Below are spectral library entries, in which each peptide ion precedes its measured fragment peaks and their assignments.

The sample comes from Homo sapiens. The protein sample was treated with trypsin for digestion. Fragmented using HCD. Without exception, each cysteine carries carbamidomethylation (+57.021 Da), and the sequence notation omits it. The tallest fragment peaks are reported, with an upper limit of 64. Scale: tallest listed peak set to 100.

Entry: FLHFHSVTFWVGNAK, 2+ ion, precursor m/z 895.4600
<peaks>
110.071, int 72 "imm(H)"
120.081, int 28 "imm(F)"
129.102, int 23 "y1-H2O"
130.065, int 6
130.086, int 15 "y1-NH3"
143.117, int 34
147.112, int 17 "y1"
159.091, int 20 "imm(W)"
171.112, int 19
201.123, int 7 "y2-NH3"
212.118, int 15
213.993, int 6
218.149, int 20 "y2"
225.098, int 5 "int(HS)"
233.164, int 8 "a2"
249.122, int 5 "int(TF)"
251.150, int 5 "int(LH)"
257.139, int 28 "int(HF-CO)"
270.144, int 7
279.145, int 6
285.134, int 54 "int(HF)"
300.158, int 9
310.175, int 6
332.192, int 8 "y3"
342.176, int 5 "int(VGNA)"
354.179, int 6
363.182, int 5
372.185, int 16 "y4-NH3"
380.206, int 42 "b3-H2O"
389.213, int 41 "y4"
398.217, int 100 "b3"
404.181, int 19
426.212, int 13
451.217, int 6
488.280, int 29 "y5"
517.290, int 18 "a4"
528.257, int 4
545.285, int 16 "b4"
546.281, int 7 "y10-NH3++"
549.781, int 6 "b9-H2O++"
651.822, int 6 "b10++"
654.348, int 17 "a5"
674.361, int 18 "y6"
675.356, int 14
682.344, int 20 "b5"
758.367, int 55
765.393, int 6
769.374, int 6 "b6"
821.421, int 7 "y7"
850.437, int 5 "b7-H2O"
857.435, int 19
868.445, int 6 "b7"
922.480, int 20 "y8"
944.468, int 26
1021.539, int 11 "y9"
1057.550, int 7
1098.538, int 13 "b9-H2O"
1108.590, int 28
1116.557, int 13 "b9"
1228.610, int 5 "y11-NH3"
1245.633, int 43 "y11"
1302.648, int 12 "b10"
1392.698, int 17 "y12"
1395.676, int 5
</peaks>
Estimated confidence: confident

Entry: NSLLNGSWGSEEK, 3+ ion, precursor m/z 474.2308
<peaks>
102.056, int 7 "imm(E)"
110.072, int 3
115.051, int 4
120.081, int 6
127.051, int 3 "int(GS-H2O)"
129.067, int 4
129.103, int 17 "y1-H2O"
130.066, int 20
130.087, int 10 "y1-NH3"
132.081, int 11
136.076, int 5
145.061, int 5 "int(GS)"
147.113, int 19 "y1"
156.078, int 3
157.061, int 7
159.092, int 100 "imm(W)"
170.061, int 15
172.072, int 3 "int(NG)"
173.129, int 11 "int(SL-CO)"
174.088, int 15 "a2"
175.120, int 4
183.113, int 6 "int(SL-H2O)"
187.087, int 11
189.088, int 7 "int(SE-CO)"
199.072, int 4 "int(SE-H2O)"
199.181, int 10 "int(LL-CO)"
201.124, int 16 "int(SL)"
202.083, int 18 "b2"
211.109, int 5
217.082, int 6 "int(SE)"
227.176, int 5 "int(LL)"
228.135, int 5 "int(LN)"
240.135, int 5
246.125, int 4
253.119, int 4
256.091, int 7
258.146, int 18 "y2-H2O"
259.092, int 5 "int(EE)"
270.144, int 4
276.156, int 23 "y2"
287.172, int 5 "a3"
297.157, int 10 "b3-H2O"
298.140, int 4 "b3-NH3"
303.649, int 4
315.167, int 27 "b3"
327.168, int 4
359.657, int 27 "y6-NH3++"
368.169, int 4 "y6++"
387.189, int 9 "y3-H2O"
403.147, int 5 "int(GSEE)"
405.200, int 6 "y3"
428.253, int 8 "b4"
448.278, int 5
492.231, int 15 "y4"
531.243, int 9 "y5-H2O"
549.253, int 88 "y5"
582.292, int 4 "b6-NH3"
599.320, int 5 "b6"
717.322, int 3 "y6-H2O"
718.346, int 4
735.333, int 40 "y6"
822.369, int 5 "y7"
879.385, int 6 "y8"
993.427, int 4 "y9"
</peaks>
Estimated confidence: confident

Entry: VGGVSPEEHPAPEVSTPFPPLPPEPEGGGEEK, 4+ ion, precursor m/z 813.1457
<peaks>
129.102, int 6 "a2"
147.113, int 4 "y1"
157.097, int 4 "b2"
167.118, int 2 "int(PP-CO)"
183.149, int 3
195.113, int 5 "int(PP)"
199.108, int 3 "int(TP)"
212.139, int 3
213.123, int 3
214.118, int 7 "b3"
217.133, int 9 "int(PF-CO)"
227.102, int 6 "int(PE)"
245.128, int 6 "int(PF)"
258.144, int 4 "y2-H2O"
276.155, int 5 "y2"
280.202, int 9
283.140, int 3
285.192, int 11 "a4"
301.151, int 3 "int(GGVS)"
308.197, int 26 "int(PPL)"
313.186, int 5 "b4"
324.155, int 6 "int(PPE)"
382.207, int 2 "b5-H2O"
400.219, int 2 "b5"
401.682, int 3 "y8++"
514.730, int 3 "y10++"
552.324, int 2
563.257, int 100 "y11++"
576.262, int 5 "y6"
639.314, int 3
643.803, int 3 "b13++"
693.339, int 3 "b14++"
693.834, int 3
716.851, int 49 "y14++"
727.849, int 2 "b15-H2O++"
728.348, int 2 "b15-H2O++ M+1"
728.846, int 3 "b15-H2O++ M+2"
769.362, int 5
778.373, int 5 "b16-H2O++"
787.379, int 2 "b16++"
802.358, int 21 "y8"
850.361, int 6
850.904, int 3
851.385, int 3
891.429, int 2
892.421, int 5 "b9"
900.438, int 3 "b18-H2O++"
909.439, int 5 "b18++"
931.400, int 2 "y9"
979.397, int 3
997.402, int 2
1028.454, int 17 "y10"
1060.507, int 4 "b11"
1063.031, int 2 "b21++"
1063.538, int 4 "b21++ M+1"
1073.490, int 3
1125.506, int 44 "y11"
1157.546, int 3
1286.597, int 3 "b13"
1335.641, int 7 "y13"
1385.657, int 2 "b14"
1432.703, int 4 "y14"
1433.688, int 3
1817.875, int 3 "b18"
</peaks>
Estimated confidence: confident

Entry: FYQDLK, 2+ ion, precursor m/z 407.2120
<peaks>
119.050, int 1
120.081, int 100 "imm(F)"
129.103, int 14 "y1-H2O"
130.087, int 7 "y1-NH3"
136.076, int 46 "imm(Y)"
147.113, int 16 "y1"
181.062, int 1
181.098, int 2
198.088, int 1
201.124, int 1
226.083, int 6
227.067, int 3
242.187, int 5 "y2-H2O"
243.169, int 1 "y2-NH3"
244.093, int 11 "int(QD)"
260.198, int 40 "y2"
275.103, int 1
283.145, int 50 "a2"
292.130, int 6 "int(YQ)"
311.140, int 6 "b2"
339.167, int 3
357.177, int 7 "int(QDL)"
375.225, int 12 "y3"
390.130, int 3
439.199, int 1 "b3"
467.262, int 2
468.248, int 1
485.273, int 17 "y4-H2O"
486.258, int 24 "y4-NH3"
492.247, int 2
503.284, int 27 "y4"
520.243, int 2 "int(YQDL)"
554.225, int 2 "b4"
631.310, int 3
649.323, int 1 "y5-NH3"
666.347, int 48 "y5"
</peaks>
Estimated confidence: confident